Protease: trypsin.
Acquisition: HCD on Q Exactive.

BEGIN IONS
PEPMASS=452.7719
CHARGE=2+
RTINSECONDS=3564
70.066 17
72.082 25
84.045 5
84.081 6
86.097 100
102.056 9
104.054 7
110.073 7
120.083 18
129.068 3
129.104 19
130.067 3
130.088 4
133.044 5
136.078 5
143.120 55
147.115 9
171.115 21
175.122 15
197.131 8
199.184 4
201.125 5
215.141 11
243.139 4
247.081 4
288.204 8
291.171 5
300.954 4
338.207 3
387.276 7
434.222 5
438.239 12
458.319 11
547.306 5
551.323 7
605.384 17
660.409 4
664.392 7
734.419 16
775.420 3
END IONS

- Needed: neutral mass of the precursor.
  The neutral mass is 903.529 Da, from (m/z − 1.00728) × 2.

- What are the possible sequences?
  1) GLEFAVIR, 0.98

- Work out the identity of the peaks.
  V immonium 72.082
E-H2O immonium 84.045
L/I immonium 86.097
E immonium 102.056
F immonium 120.083
a2 143.120
b2 171.115
y1 175.122
int. LE-CO 215.141
int. LE 243.139
y2 288.204
y3 387.276
y4 458.319
y5 605.384
y6 734.419